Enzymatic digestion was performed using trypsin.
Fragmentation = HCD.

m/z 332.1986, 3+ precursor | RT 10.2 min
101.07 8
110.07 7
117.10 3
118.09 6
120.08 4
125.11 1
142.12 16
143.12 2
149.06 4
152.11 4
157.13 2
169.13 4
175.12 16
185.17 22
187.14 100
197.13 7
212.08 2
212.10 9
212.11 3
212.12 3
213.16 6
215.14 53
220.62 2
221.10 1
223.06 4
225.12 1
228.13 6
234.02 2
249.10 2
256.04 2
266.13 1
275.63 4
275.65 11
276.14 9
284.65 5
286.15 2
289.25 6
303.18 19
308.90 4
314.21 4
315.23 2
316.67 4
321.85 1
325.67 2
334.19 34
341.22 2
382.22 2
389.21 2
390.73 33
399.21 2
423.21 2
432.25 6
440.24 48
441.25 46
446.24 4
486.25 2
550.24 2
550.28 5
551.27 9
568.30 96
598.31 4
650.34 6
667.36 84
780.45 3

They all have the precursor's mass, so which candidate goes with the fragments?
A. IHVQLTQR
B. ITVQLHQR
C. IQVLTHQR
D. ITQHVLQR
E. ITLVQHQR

ITLVQHQR, candidate E. b and y ions matched in the spectrum: 3 for A, 9 for B, 6 for C, 6 for D and 12 for E.

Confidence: 99%
Peak annotations: [(101.07, "imm. Q"), (110.07, "imm. H"), (175.12, "y1"), (185.17, "int. LV-CO"), (187.14, "a2"), (197.13, "b2-H2O"), (212.11, "y3-NH3 2+"), (213.16, "int. LV"), (215.14, "b2"), (220.62, "y3 2+"), (228.13, "int. VQ"), (266.13, "int. QH"), (276.14, "y4-NH3 2+"), (284.65, "y4 2+"), (286.15, "y2-NH3"), (303.18, "y2"), (314.21, "int. TLV"), (325.67, "y5-NH3 2+"), (334.19, "y5 2+"), (341.22, "int. LVQ"), (382.22, "y6-NH3 2+"), (390.73, "y6 2+"), (423.21, "y3-NH3"), (432.25, "y7-H2O 2+"), (440.24, "y3"), (441.25, "y7 2+"), (550.28, "y4-H2O"), (551.27, "y4-NH3"), (568.30, "y4"), (650.34, "y5-NH3"), (667.36, "y5"), (780.45, "y6")]